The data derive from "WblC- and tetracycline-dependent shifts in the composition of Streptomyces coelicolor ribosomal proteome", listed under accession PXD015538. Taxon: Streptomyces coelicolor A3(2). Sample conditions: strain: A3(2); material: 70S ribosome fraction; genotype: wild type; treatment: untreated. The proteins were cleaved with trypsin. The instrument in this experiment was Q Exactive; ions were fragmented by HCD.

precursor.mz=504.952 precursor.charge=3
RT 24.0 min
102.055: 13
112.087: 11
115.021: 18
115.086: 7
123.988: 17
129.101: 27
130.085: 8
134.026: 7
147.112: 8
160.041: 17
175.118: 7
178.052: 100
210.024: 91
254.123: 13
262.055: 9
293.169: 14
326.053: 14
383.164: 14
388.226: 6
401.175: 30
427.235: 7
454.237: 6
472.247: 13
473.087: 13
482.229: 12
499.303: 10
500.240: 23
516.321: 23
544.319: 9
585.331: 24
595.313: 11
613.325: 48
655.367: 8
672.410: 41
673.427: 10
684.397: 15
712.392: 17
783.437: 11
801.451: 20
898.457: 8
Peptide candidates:
* EDRVLVEGVNRVK | firm
Modified residues: none
Monoisotopic mass: 1511.8420 Da
Cleavages seen: 8 of 12
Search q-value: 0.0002
Protein: Large ribosomal subunit protein uL24 (rplX, Q9L0C9)
Residues: 30-42
Fragment assignments:
147.112: y1
516.321: y4
672.410: y6
801.451: y7
401.175: b3
500.240: b4
613.325: b5
712.392: b6
898.457: b8
129.101: y1-18
130.085: y1-17
783.437: y7-18
383.164: b3-18
482.229: b4-18
595.313: b5-18
102.055: a1
472.247: a4
585.331: a5
684.397: a6
427.235: int GVNR
112.087: imm. R-17